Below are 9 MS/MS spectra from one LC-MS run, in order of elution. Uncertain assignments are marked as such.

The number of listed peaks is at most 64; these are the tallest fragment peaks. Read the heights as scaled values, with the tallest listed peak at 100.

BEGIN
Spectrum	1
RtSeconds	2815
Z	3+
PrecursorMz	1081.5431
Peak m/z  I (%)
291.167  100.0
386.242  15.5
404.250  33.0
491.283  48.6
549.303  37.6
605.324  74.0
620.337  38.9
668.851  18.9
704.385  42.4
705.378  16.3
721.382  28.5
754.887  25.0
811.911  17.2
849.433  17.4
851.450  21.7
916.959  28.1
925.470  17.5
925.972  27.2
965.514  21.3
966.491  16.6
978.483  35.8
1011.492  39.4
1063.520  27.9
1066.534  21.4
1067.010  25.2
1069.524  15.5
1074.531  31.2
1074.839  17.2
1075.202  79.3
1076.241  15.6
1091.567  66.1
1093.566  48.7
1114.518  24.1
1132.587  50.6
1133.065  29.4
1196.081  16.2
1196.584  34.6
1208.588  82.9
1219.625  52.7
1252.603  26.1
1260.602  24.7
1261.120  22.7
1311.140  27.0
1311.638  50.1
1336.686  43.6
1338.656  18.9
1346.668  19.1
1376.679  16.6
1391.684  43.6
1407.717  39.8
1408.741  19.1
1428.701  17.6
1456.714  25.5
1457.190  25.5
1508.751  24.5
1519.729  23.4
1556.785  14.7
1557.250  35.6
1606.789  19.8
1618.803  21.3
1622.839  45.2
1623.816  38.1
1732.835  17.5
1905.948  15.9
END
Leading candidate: KSLGYATQEIQGDQVNTAKDQNFVNSLSGK selected as M+2
Estimated confidence: high
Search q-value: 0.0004; Measured neutral mass: 3241.607 Da (M+2 peak); Residues whose order the peaks leave open: S2-L3, G12-D13, S28-K30
Interpreted peaks: 291.167 y3, 1208.588 y11, 1075.202 p-NH3^3+, 605.324 y6, 1091.567 b10, 1219.625 b11, 1311.638 y24^2+ M+1, 1093.566 y10, 491.283 y5, 1622.839 y15, 1391.684 b13, 1336.686 y12, 704.385 y7, 1407.717 y13, 1011.492 y19^2+, 620.337 b6, 549.303 b5, 978.483 b9, 1196.584 y22^2+, 404.250 y4, 1074.531 b20^2+, 721.382 b7, 916.959 y17-NH3^2+, 925.972 y17^2+ M+1, 1311.140 y24^2+, 1456.714 y27^2+, 1067.010 y20-NH3^2+, 754.887 y14^2+, 1260.602 y23^2+, 1508.751 y14, 1519.729 b14, 851.450 y8, 1066.534 y20-H2O^2+, 965.514 y9, 1618.803 b15, 1346.668 y25^2+, 668.851 y12^2+, 1732.835 b16, 925.470 y17^2+, 849.433 b8, 811.911 y15^2+, 386.242 b4, 1556.785 y29^2+

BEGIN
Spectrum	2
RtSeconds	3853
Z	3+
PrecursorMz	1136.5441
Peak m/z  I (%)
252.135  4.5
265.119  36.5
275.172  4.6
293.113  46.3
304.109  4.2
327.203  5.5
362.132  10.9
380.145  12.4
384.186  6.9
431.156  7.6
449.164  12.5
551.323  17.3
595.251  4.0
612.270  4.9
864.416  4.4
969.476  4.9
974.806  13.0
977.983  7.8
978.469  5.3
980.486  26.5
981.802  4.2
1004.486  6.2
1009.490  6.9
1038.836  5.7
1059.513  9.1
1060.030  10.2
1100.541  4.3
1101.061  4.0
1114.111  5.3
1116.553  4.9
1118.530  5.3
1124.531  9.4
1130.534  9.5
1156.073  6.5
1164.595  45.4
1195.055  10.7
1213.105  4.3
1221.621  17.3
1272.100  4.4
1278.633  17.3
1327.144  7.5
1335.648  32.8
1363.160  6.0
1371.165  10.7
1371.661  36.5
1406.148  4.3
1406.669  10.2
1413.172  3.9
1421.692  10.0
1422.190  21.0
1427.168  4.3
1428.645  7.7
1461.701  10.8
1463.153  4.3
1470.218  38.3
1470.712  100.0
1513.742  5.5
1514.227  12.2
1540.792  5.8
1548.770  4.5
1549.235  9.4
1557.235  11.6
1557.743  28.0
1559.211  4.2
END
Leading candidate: YESSPTANNNPIYNLFETENRREDYIAGK selected as M+2
Estimated confidence: medium
Other contenders: YESSPTAN[+0.9840]NNPIYNLFETENRREDYIAGK selected as M+1 (very low)
A deamidated peptide is hard to tell from a heavier isotope of the unmodified one.
Measured neutral mass: 3406.610 Da (M+2 peak)
Interpreted peaks (first sequence): 1470.712 y25^2+ M+1, 293.113 b2, 1164.595 y19^2+, 1470.218 y25^2+, 1371.661 y23^2+ M+1, 265.119 a2, 1335.648 y22^2+, 1557.743 y27^2+ M+1, 1422.190 y24^2+ M+1, 551.323 y5, 1221.621 y10, 1278.633 y21^2+, 449.164 b4-H2O, 380.145 b3, 1557.235 y27^2+, 362.132 b3-H2O, 1461.701 y25-NH3^2+, 1371.165 y23^2+, 1421.692 y24^2+, 1059.513 y17^2+, 977.983 y16^2+, 1327.144 y22-NH3^2+, 1009.490 y26^3+, 384.186 internal PTAN, 1156.073 y19-NH3^2+, 1513.742 y26^2+, 969.476 y16-NH3^2+, 612.270 internal PTANNN, 275.172 y3, 864.416 y14^2+, 1213.105 y20-NH3^2+, 1413.172 y24-NH3^2+

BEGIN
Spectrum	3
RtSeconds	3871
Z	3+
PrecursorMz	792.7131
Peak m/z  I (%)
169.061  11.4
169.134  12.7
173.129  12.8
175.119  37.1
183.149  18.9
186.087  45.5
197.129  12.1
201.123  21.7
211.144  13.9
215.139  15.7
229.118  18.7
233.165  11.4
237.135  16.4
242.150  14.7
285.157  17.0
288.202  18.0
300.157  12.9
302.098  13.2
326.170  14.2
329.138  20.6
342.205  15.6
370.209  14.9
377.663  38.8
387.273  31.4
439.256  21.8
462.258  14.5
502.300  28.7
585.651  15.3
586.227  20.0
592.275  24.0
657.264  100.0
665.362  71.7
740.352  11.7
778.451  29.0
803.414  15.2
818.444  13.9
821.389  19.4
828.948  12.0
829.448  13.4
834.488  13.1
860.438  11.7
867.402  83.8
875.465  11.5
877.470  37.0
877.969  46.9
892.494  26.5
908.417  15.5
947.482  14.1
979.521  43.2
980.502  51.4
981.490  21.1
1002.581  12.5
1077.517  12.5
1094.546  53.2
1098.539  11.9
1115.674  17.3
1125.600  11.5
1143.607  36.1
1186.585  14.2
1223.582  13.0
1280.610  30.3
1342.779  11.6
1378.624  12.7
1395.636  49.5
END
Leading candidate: HVSM[+15.9949]DAPLIDGEDSNLYDVLR selected as M+1
Estimated confidence: high
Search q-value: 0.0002; Measured neutral mass: 2375.117 Da (M+1 peak); Residues whose order the peaks leave open: H1-V2, S3-D5
Interpreted peaks: 657.264 b6, 867.402 b8, 665.362 y5, 1094.546 y9, 980.502 b9, 1395.636 y12, 979.521 y8, 377.663 b7^2+, 175.119 y1, 387.273 y3, 1280.610 y11, 778.451 y6, 502.300 y4, 892.494 y7, 439.256 internal PLID, 201.123 internal ID-CO, 329.138 b6^2+, 586.227 b5, 183.149 internal PL-CO, 229.118 internal ID, 288.202 y2, 237.135 b2, 342.205 internal LID, 211.144 internal PL, 302.098 internal DGE, 1223.582 y10, 1378.624 y12-NH3, 1077.517 b10-H2O, 875.465 y7-NH3

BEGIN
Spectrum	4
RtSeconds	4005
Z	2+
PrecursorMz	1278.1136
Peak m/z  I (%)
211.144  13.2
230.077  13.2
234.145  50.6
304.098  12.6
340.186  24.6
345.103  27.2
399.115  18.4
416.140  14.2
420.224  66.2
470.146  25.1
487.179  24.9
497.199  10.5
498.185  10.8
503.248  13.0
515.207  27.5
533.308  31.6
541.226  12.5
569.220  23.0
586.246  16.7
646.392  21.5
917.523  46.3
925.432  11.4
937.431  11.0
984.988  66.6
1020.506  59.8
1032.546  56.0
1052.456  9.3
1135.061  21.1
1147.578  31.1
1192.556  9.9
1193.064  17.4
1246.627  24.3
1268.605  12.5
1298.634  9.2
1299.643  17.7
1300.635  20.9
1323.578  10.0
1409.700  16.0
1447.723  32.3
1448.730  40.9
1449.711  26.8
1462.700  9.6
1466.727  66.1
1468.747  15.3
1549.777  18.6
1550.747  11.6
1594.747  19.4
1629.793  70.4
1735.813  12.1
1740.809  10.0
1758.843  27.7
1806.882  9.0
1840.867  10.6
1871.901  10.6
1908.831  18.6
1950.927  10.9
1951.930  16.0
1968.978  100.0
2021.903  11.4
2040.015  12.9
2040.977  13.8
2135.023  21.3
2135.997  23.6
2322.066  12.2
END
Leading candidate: AVDNDAPLEYGYVDDRDILWSK selected as M+1
Estimated confidence: high
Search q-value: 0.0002; Measured neutral mass: 2554.213 Da (M+1 peak); Residues whose order the peaks leave open: A1-V2, N4-D5, R16-D17, S21-K22
Interpreted peaks: 1968.978 y16, 1629.793 y13, 984.988 y16^2+, 420.224 y3, 1466.727 y12, 1020.506 y17^2+, 1032.546 y8, 234.145 y2, 917.523 y7, 1448.730 y12-H2O, 533.308 y4, 1147.578 y9, 1758.843 y14, 515.207 b5, 345.103 internal DND, 1449.711 y12-NH3, 340.186 internal PLE, 1246.627 y10, 569.220 b6-NH3, 646.392 y5, 2135.023 b19, 1135.061 y19^2+, 1908.831 b17, 1193.064 y20^2+ M+1, 586.246 b6, 1409.700 y11, 1951.930 y16-NH3, 416.140 internal DNDA, 211.144 internal PL, 230.077 internal DN, 503.248 internal PLEY, 2040.015 y17, 1268.605 p-H2O^2+, 2021.903 b18, 925.432 b9, 1950.927 y16-H2O, 498.185 b5-NH3, 1871.901 y15, 497.199 b5-H2O, 1740.809 y14-H2O, 1192.556 y20^2+

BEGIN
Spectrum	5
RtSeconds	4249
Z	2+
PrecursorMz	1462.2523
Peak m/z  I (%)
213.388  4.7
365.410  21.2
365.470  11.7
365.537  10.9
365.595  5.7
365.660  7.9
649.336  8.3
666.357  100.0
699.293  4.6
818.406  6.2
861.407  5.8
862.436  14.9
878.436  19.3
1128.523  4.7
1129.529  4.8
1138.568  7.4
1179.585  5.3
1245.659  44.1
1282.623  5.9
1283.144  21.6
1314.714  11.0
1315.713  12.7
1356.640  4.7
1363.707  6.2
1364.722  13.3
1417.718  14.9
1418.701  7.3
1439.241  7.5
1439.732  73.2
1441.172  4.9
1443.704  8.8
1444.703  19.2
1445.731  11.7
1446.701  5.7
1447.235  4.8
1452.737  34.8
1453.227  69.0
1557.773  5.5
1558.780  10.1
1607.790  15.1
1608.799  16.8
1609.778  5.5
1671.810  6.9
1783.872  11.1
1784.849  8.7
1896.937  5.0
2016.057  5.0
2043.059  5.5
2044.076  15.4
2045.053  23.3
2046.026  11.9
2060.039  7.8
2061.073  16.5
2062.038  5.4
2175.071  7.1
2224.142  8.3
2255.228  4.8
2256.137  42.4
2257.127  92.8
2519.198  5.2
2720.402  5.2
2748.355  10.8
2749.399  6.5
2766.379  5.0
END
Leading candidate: TFRETLNPILENEAIMAVPDQYSIR selected as M+3
Estimated confidence: medium
Other contenders: TFRETLNPILEN[+0.9840]EAIMAVPDQYSIR selected as M+2 (very low)
A deamidated peptide is hard to tell from a heavier isotope of the unmodified one.
Measured neutral mass: 2922.490 Da (M+3 peak)
Interpreted peaks (first sequence): 666.357 y5, 878.436 y7, 2044.076 b18 M+1, 862.436 b7, 1364.722 y12 M+1, 1315.713 b11 M+1, 1314.714 b11, 649.336 y5-NH3, 1363.707 y12, 861.407 y7-NH3, 2043.059 b18, 1179.585 y10

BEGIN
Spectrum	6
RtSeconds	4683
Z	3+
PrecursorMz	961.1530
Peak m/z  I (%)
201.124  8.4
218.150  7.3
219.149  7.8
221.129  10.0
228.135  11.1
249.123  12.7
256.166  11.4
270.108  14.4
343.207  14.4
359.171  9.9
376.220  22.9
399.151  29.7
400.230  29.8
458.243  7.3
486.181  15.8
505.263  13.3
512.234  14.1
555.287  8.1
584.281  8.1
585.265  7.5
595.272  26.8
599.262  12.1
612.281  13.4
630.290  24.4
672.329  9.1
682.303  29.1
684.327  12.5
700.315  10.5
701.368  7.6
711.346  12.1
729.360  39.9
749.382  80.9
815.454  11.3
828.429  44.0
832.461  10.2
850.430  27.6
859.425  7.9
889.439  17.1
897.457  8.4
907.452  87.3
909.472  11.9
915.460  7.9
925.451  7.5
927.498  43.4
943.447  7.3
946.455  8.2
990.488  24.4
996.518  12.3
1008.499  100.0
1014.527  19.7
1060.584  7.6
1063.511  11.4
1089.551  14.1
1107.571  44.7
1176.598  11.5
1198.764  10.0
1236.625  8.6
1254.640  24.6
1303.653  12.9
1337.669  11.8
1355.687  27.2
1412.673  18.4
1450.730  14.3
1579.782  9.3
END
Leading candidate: VGVMAGDVVVSPGDEITFVTGTPFEGTAK selected as M+1
Estimated confidence: high
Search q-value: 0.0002; Measured neutral mass: 2880.437 Da (M+1 peak); Residues whose order the peaks leave open: V1-V3, M4-A5, G6-D7, P12-E15, P23-F24, G26-T27, A28-K29
Interpreted peaks: 1008.499 y10, 907.452 y9, 749.382 y7, 1107.571 y11, 828.429 b9, 927.498 b10, 729.360 b8, 399.151 internal PGDE, 850.430 y8, 1355.687 y13, 1254.640 y12, 630.290 b7, 990.488 y10-H2O, 376.220 y4, 1014.527 b11, 1412.673 b15, 889.439 y9-H2O, 270.108 internal PGD, 512.234 internal PGDEI, 1089.551 y11-H2O, 612.281 b7-H2O, 505.263 y5, 249.123 internal TF, 996.518 b11-H2O, 711.346 b8-H2O, 1337.669 y13-H2O, 256.166 b3, 221.129 internal TF-CO, 1236.625 y12-H2O, 201.124 y2-NH3, 701.368 a8, 925.451 y18-NH3^2+, 218.150 y2, 458.243 b5

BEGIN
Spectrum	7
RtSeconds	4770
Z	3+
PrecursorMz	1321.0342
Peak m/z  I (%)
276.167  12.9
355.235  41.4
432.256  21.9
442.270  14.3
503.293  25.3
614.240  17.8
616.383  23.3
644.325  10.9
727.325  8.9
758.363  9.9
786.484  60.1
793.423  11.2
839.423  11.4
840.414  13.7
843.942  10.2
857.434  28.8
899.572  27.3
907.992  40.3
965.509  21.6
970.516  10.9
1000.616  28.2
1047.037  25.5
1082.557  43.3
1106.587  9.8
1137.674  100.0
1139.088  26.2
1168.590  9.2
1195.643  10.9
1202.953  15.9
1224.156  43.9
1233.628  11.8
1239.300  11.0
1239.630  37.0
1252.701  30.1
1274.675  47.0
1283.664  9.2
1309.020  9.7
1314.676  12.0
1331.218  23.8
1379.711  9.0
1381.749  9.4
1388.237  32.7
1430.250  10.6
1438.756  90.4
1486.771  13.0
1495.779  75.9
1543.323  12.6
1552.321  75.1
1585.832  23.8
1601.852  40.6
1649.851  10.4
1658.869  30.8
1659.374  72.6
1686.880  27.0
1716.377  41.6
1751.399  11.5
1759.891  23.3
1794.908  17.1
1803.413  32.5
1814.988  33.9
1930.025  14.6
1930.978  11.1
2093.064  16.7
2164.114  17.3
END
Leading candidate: LLQSSN[+0.9840]NVLNTNLTGLLAYDKTFGEDHTIGLLAGVTR selected as M+1
Estimated confidence: medium
Other contenders: LLQSSNN[+0.9840]VLNTNLTGLLAYDKTFGEDHTIGLLAGVTR selected as M+1 (very low)
Measured neutral mass: 3960.081 Da (M+1 peak)
Interpreted peaks (first sequence): 1137.674 y11, 1438.756 y14, 1495.779 y28^2+, 1552.321 y29^2+, 1659.374 y31^2+ M+1, 786.484 y8, 1274.675 y24^2+, 1224.156 y23^2+, 1082.557 y20^2+, 1716.377 y32^2+, 355.235 b3, 1601.852 y30^2+, 907.992 y17^2+, 1814.988 y17, 1388.237 y26^2+, 1803.413 y34^2+, 1658.869 y31^2+, 1252.701 y12, 857.434 b8, 1000.616 y10, 899.572 y9, 1686.880 y16, 1139.088 y21^2+, 1047.037 y19^2+, 503.293 y5, 1331.218 y25^2+, 1585.832 y15, 1759.891 y33^2+, 616.383 y6, 432.256 y4, 965.509 y18^2+, 2164.114 y20, 1794.908 y34-NH3^2+, 2093.064 y19, 1930.025 y18, 442.270 b4, 840.414 b8-NH3, 1486.771 y28-H2O^2+, 276.167 y2, 1543.323 y29-H2O^2+, 1314.676 p-H2O^3+, 1751.399 y33-NH3^2+, 839.423 b8-H2O, 793.423 y15^2+, 644.325 b6, 1195.643 y22^2+, 970.516 b9, 1430.250 y27-NH3^2+, 1649.851 y31-H2O^2+, 843.942 y16^2+, 758.363 b7, 1381.749 y13, 1168.590 b11-NH3, 1379.711 y26-NH3^2+

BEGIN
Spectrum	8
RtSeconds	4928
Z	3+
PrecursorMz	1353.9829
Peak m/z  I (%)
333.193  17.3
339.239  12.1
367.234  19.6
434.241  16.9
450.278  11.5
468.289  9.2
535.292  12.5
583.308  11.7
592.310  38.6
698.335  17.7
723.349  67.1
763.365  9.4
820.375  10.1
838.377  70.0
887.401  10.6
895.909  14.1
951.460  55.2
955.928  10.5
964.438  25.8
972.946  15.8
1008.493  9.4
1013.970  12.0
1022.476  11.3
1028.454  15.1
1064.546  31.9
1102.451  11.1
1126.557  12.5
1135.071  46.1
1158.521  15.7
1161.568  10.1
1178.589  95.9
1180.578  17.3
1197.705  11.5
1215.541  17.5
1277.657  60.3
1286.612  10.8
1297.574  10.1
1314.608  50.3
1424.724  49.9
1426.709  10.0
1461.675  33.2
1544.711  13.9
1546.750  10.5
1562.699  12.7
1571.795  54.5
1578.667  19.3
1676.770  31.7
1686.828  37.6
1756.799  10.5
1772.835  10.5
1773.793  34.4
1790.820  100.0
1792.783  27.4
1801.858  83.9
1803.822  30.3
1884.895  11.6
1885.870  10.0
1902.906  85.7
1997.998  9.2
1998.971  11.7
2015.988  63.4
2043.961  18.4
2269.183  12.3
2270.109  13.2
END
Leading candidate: VLGTNYDGSNHGVFTNNPGVLTN[+0.9840]DFFVNLLDMGTTWK selected as M+1
Estimated confidence: fairly high
Measured neutral mass: 4058.927 Da (M+1 peak); Residues whose order the peaks leave open: V1-D7, S9-H11, T15-N16, P18-G19, W36-K37
Interpreted peaks: 1790.820 b17, 1178.589 y10, 1902.906 y16, 1801.858 y15, 838.377 y7, 723.349 y6, 2015.988 y17, 1277.657 y11, 951.460 y8, 1571.795 y13, 1314.608 b13, 1424.724 y12, 1135.071 y20^2+, 592.310 y5, 1686.828 y14, 1773.793 b17-NH3, 1461.675 b14, 1064.546 y9, 1676.770 b16, 964.438 b19-NH3^2+, 367.234 internal PGVL, 2043.961 b20, 1215.541 b12, 333.193 y2, 434.241 y3, 972.946 b19^2+, 1158.521 b11, 895.909 b17^2+, 1544.711 b15-H2O, 1126.557 y20-NH3^2+, 535.292 y4, 1013.970 b20-NH3^2+, 1998.971 y17-NH3, 583.308 internal PGVLTN[+0.9840], 1884.895 y16-H2O, 1022.476 b20^2+, 1286.612 a13, 887.401 b17-NH3^2+, 820.375 b8, 1161.568 y10-NH3, 1297.574 b13-NH3, 1885.870 y16-NH3, 1008.493 y17^2+, 763.365 b7

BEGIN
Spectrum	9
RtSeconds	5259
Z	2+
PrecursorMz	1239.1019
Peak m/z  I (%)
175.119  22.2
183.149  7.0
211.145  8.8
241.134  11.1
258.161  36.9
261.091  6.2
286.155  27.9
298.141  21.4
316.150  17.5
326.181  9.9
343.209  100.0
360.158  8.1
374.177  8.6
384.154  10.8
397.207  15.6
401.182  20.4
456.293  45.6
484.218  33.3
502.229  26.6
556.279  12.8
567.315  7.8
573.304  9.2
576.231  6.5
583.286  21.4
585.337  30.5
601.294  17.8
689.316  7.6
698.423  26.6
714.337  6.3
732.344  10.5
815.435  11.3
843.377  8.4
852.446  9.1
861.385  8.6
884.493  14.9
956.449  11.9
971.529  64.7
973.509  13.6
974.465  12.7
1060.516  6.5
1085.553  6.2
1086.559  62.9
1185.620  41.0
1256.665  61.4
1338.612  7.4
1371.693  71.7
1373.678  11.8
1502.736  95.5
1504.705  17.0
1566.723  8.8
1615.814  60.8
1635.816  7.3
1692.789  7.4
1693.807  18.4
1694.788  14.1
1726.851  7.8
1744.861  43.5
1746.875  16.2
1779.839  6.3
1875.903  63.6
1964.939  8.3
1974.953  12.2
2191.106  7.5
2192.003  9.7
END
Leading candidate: WVDTVMELMDAVDSWIELPAR selected as M+1
Estimated confidence: high
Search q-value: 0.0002; Measured neutral mass: 2476.189 Da (M+1 peak); Residues whose order the peaks leave open: W1-V2, P19-A20
Interpreted peaks: 343.209 y3, 1502.736 y13, 1371.693 y12, 971.529 y8, 1875.903 y16, 1086.559 y9, 1256.665 y11, 1615.814 y14, 456.293 y4, 1744.861 y15, 1185.620 y10, 258.161 a2, 484.218 b4-H2O, 585.337 y5, 286.155 b2, 502.229 b4, 698.423 y6, 175.119 y1, 583.286 b5-H2O, 298.141 internal VDT-H2O, 401.182 b3, 601.294 b5, 316.150 internal VDT, 884.493 y7, 974.465 b8, 1974.953 y17, 956.449 b8-H2O, 732.344 b6, 326.181 y3-NH3, 573.304 a5, 211.145 internal LP, 861.385 b7, 374.177 internal MEL, 843.377 b7-H2O, 360.158 internal VME, 1726.851 y15-H2O, 183.149 internal LP-CO, 261.091 internal ME

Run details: Sample source (organism): Maribacter sp. MAR_2009_72. The sample: strain: MAR_2009_72 (DSM 29384); material: cells; medium: HaHa_100V with 0.3 g/L casamino acids; treatment: galactose; dose: 2 g/L; time: harvest at OD600 0.25. Protein digestion was performed with trypsin. Spectra from Q Exactive HF, fragmentation method HCD.